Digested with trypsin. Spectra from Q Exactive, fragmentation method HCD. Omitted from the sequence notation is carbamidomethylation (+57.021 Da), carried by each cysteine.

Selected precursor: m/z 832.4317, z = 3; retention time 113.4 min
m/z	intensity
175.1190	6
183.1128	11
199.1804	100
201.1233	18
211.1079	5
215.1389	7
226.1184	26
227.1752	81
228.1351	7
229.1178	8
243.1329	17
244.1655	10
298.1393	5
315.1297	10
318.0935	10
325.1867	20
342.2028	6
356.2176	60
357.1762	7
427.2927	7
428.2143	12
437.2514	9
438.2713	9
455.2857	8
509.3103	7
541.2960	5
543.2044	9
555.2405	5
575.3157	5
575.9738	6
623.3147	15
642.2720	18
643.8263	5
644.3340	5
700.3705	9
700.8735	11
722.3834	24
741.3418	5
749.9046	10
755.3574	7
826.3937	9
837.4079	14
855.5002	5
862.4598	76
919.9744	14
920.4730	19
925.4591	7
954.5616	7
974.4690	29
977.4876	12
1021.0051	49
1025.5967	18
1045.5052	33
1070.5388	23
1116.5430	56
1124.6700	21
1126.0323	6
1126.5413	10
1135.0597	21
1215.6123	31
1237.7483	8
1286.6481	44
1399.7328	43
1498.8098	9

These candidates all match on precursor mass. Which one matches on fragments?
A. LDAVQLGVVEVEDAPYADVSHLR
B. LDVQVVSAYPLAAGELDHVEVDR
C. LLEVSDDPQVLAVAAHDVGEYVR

The peptide is LLEVSDDPQVLAVAAHDVGEYVR (C).

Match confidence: secure, 99%
Ion assignments: 175.1190 -> y1; 199.1804 -> a2; 201.1233 -> int EV-CO; 211.1079 -> int EV-H2O; 215.1389 -> int LE-CO; 226.1184 -> int PQ; 227.1752 -> b2; 228.1351 -> int QV; 229.1178 -> int EV; 243.1329 -> int LE; 318.0935 -> int SDD; 325.1867 -> int PQV; 342.2028 -> int LEV; 356.2176 -> b3; 427.2927 -> a4; 437.2514 -> y3; 438.2713 -> int PQVL; 455.2857 -> b4; 509.3103 -> int PQVLA; 623.3147 -> y5; 643.8263 -> y12^2; 644.3340 -> y12^2 M+1; 700.3705 -> y13^2; 700.8735 -> y13^2 M+1; 722.3834 -> y6; 749.9046 -> y14^2; 837.4079 -> y7; 862.4598 -> y16^2; 919.9744 -> y17^2; 920.4730 -> y17^2 M+1; 974.4690 -> y8; 977.4876 -> y18^2; 1021.0051 -> y19^2; 1045.5052 -> y9; 1070.5388 -> y20^2; 1116.5430 -> y10; 1126.5413 -> y21-NH3^2; 1135.0597 -> y21^2; 1215.6123 -> y11; 1286.6481 -> y12; 1399.7328 -> y13; 1498.8098 -> y14